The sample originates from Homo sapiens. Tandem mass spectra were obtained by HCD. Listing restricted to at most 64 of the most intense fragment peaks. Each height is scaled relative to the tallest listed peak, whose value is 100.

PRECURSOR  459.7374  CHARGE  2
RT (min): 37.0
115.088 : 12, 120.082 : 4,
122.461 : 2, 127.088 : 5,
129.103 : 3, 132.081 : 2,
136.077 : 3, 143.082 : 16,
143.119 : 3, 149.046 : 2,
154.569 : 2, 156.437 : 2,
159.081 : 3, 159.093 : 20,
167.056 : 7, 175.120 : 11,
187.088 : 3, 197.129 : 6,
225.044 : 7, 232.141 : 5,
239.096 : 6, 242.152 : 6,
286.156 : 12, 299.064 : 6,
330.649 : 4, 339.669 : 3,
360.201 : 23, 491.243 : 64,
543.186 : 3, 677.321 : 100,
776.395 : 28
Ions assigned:
mz,ion
115.09,a2
143.08,b2
159.09,imm(W)
175.12,y1
232.14,y2
242.15,b3
286.16,int. VW
330.65,y5-NH3^2
360.20,y3
491.24,y4
677.32,y5
776.40,y6
Putative peptide: AAVWMQGR (secure)
Modified residues: none
Formula: C40H63N13O10S
Calculated mass: 917.4542 Da
Intensity explained: 81%
Species: Homo sapiens
Neutral mass: 917.460 Da